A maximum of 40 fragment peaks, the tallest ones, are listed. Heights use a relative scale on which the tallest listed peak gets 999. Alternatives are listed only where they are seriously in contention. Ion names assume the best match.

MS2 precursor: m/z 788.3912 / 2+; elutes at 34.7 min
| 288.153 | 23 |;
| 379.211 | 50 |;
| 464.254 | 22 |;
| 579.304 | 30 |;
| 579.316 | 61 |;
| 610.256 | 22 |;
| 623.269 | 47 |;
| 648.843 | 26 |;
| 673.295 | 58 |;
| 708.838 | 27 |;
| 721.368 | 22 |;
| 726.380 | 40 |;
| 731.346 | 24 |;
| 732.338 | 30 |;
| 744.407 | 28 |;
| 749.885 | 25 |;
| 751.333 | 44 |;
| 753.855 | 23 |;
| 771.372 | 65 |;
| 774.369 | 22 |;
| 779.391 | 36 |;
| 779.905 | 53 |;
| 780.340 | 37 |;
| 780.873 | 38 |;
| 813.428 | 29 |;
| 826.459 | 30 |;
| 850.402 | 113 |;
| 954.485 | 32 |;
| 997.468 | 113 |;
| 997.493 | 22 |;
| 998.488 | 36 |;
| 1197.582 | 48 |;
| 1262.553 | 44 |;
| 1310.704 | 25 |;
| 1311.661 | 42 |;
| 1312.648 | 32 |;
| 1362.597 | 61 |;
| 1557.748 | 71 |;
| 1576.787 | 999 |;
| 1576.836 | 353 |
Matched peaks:
ion	m/z
b3	379.211
y4-H2O	464.254
y5	579.316
y6	726.380
b6	751.333
parent-H2O++	779.391
b7	850.402
y8	954.485
b8	997.468
y10	1197.582
Plausible peptides:
1. HQIENEVFPSTFK, high
Mods: none
Calculated monoisotopic mass: 1574.7729 Da
Cleavages seen: 5 of 12
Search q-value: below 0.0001
Order not shown by the fragments: H1-I3, E4-N5, P9-K13

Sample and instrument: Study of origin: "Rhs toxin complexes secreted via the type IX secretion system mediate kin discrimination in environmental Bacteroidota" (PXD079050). Sample from Chryseobacterium nematophagum. Sample details: material: culture supernatant (secreted proteins); genotype: wild type; time: overnight culture; extract: TCA precipitation. Peptides were produced with trypsin as the protease. These spectra were measured on timsTOF HT.